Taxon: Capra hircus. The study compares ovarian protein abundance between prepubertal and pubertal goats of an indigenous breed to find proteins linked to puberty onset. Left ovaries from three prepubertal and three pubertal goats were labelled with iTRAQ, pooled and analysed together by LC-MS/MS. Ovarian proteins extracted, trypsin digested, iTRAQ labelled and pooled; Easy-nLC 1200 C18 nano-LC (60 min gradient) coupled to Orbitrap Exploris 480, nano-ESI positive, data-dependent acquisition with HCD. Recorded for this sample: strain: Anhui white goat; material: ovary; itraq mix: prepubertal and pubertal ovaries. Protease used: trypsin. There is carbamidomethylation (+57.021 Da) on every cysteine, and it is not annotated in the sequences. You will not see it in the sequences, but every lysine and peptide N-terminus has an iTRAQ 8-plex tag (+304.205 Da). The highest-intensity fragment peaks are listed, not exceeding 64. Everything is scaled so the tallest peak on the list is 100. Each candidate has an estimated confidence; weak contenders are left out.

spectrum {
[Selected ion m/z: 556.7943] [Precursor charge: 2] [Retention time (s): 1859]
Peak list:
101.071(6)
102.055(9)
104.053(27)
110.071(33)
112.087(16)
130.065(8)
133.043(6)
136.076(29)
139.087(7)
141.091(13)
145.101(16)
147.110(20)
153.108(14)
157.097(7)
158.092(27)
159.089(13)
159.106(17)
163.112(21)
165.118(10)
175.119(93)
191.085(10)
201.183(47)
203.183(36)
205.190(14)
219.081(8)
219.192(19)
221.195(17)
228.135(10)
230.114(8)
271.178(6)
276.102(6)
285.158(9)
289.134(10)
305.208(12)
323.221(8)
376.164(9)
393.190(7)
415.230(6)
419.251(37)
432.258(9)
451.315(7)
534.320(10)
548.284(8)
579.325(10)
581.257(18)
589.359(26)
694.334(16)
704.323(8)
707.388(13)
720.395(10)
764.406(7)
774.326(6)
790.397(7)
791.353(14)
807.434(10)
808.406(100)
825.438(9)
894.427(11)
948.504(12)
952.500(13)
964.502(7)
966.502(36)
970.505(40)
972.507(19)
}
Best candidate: NLGMSMR (high, 99%)
Molecular formula: C38[13C]7H81N14[15N]O13S2; Monoisotopic mass: 1111.5785 Da; Error: -4.0 ppm; Matched intensity: 30%; Cleavages seen: 6 of 6; Precursor neutral mass: 1111.574 Da; Order taken from the database: none
What each peak is: 175.119: y1 | 393.190: y3 | 581.257: y5 | 694.334: y6 | 419.251: b1 | 589.359: b3 | 720.395: b4 | 807.434: b5 | 158.092: y1-NH3 | 289.134: y2-NH3 | 376.164: y3-NH3 | 790.397: b5-NH3 | 548.284: prec-NH3(2+) | 276.102: GMS internal | 104.053: imm M | 112.087: imm R-NH3